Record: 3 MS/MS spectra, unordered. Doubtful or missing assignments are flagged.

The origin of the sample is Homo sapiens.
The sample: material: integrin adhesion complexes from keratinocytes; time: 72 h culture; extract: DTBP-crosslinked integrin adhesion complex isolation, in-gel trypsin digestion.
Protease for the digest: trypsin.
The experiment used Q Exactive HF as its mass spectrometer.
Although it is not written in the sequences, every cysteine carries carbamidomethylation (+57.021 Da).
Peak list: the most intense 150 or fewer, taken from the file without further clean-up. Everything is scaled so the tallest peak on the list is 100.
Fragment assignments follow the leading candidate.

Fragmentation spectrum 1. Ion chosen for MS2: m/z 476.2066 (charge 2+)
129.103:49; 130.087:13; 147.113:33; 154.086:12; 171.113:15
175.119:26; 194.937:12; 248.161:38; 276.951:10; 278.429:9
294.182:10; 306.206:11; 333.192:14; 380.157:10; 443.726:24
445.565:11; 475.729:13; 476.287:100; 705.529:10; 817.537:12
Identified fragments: -
Best match: no confident match

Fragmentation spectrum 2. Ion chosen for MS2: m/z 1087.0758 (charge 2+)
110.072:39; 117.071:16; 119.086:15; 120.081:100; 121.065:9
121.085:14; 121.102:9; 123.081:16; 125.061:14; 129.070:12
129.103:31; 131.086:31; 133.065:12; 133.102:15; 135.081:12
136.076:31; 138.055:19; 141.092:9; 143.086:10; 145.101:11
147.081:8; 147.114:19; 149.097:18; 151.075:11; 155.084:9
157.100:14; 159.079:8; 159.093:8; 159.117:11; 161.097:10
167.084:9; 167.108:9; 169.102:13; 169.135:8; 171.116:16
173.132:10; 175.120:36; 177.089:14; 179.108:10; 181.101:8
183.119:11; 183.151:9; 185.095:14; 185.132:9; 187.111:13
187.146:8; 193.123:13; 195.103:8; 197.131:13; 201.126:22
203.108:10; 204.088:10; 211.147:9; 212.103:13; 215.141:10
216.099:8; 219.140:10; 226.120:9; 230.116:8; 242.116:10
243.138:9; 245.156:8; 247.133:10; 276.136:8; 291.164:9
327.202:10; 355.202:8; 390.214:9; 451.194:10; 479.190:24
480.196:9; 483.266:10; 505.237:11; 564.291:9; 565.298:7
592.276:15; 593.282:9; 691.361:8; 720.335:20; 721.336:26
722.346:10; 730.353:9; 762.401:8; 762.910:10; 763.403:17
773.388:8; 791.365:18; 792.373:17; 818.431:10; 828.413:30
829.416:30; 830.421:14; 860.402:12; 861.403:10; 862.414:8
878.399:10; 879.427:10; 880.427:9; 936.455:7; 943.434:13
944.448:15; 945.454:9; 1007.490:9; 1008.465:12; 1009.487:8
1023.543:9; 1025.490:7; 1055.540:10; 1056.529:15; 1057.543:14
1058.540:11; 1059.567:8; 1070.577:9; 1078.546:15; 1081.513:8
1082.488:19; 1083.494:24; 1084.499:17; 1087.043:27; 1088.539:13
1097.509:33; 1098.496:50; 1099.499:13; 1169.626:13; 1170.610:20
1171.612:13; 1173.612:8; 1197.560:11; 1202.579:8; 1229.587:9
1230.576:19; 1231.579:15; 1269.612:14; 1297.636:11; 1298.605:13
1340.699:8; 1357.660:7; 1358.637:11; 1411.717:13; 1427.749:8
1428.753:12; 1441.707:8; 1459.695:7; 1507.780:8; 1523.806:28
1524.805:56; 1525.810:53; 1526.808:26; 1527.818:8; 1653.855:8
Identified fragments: -
Best match: no peptide assigned

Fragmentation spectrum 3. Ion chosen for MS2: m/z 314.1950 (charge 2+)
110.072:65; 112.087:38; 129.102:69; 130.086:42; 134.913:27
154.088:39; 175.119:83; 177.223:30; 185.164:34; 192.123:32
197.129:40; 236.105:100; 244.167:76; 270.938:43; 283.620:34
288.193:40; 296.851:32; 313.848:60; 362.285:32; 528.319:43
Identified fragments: 244.167: y2, 528.319: y6, 130.086: y1-17, 129.102: a2
Best match: VGGLGPK
Conf.: 65%